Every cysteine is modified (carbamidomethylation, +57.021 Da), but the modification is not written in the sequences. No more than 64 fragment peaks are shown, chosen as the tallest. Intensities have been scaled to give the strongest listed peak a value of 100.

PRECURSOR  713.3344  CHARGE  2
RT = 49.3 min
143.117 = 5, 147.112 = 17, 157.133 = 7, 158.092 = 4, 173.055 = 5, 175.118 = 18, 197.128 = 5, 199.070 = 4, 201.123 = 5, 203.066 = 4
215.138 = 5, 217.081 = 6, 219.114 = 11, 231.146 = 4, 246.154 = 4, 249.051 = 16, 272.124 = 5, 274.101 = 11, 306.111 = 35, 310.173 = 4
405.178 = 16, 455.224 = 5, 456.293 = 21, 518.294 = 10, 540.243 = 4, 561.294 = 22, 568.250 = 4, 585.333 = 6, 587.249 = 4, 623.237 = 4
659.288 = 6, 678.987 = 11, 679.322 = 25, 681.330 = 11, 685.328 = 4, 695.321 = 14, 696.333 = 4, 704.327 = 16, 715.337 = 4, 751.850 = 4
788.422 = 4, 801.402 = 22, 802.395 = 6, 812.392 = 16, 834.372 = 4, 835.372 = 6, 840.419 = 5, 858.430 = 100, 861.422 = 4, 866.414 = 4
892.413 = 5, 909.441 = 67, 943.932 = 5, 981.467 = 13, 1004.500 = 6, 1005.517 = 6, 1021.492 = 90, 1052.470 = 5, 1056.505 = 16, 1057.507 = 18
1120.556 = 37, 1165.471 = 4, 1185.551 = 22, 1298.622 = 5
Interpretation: ASM[+15.9949]VYGSEEPLAR
Certainty: 99%
Modified residues: oxidation on M3
Monoisotopic mass: 1424.6606 Da
Precursor error: -4.4 ppm
Cleavages seen: 8 of 12
Source protein: Myeloperoxidase (MPO, P05164)
Position in protein: 339-351
Taxon: Homo sapiens
Precursor neutral mass: 1424.654 Da
Order not shown by the fragments: A1-M3, S7-E8, P10-L11
Interpreted peaks:
143.117 = 5 <n/a>, 147.112 = 17 <n/a>, 157.133 = 7 <n/a>, 158.092 = 4 <y1-NH3+>, 173.055 = 5 <n/a>, 175.118 = 18 <y1+>, 197.128 = 5 <n/a>, 199.070 = 4 <int SE-H2O>, 201.123 = 5 <n/a>, 203.066 = 4 <n/a>
215.138 = 5 <n/a>, 217.081 = 6 <int SE>, 219.114 = 11 <n/a>, 231.146 = 4 <n/a>, 246.154 = 4 <y2+>, 249.051 = 16 <n/a>, 272.124 = 5 <n/a>, 274.101 = 11 <int GSE>, 306.111 = 35 <b3+>, 310.173 = 4 <n/a>
405.178 = 16 <b4+>, 455.224 = 5 <n/a>, 456.293 = 21 <y4+>, 518.294 = 10 <n/a>, 540.243 = 4 <n/a>, 561.294 = 22 <n/a>, 568.250 = 4 <n/a>, 585.333 = 6 <y5+>, 587.249 = 4 <n/a>, 623.237 = 4 <n/a>
659.288 = 6 <n/a>, 678.987 = 11 <n/a>, 679.322 = 25 <n/a>, 681.330 = 11 <n/a>, 685.328 = 4 <n/a>, 695.321 = 14 <n/a>, 696.333 = 4 <n/a>, 704.327 = 16 <p-H2O++>, 715.337 = 4 <n/a>, 751.850 = 4 <n/a>
788.422 = 4 <n/a>, 801.402 = 22 <y7+>, 802.395 = 6 <n/a>, 812.392 = 16 <n/a>, 834.372 = 4 <n/a>, 835.372 = 6 <n/a>, 840.419 = 5 <y8-H2O+>, 858.430 = 100 <y8+>, 861.422 = 4 <n/a>, 866.414 = 4 <n/a>
892.413 = 5 <n/a>, 909.441 = 67 <n/a>, 943.932 = 5 <n/a>, 981.467 = 13 <n/a>, 1004.500 = 6 <n/a>, 1005.517 = 6 <n/a>, 1021.492 = 90 <y9+>, 1052.470 = 5 <n/a>, 1056.505 = 16 <n/a>, 1057.507 = 18 <n/a>
1120.556 = 37 <y10+>, 1165.471 = 4 <n/a>, 1185.551 = 22 <n/a>, 1298.622 = 5 <n/a>

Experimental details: In terms of species, the sample is from Homo sapiens. Experimental condition: strain: NB4; material: cells; medium: RPMI-1640; method: label-free nanoLC-MS/MS, Q Exactive, Top10 HCD. Note that fragmentation was by HCD.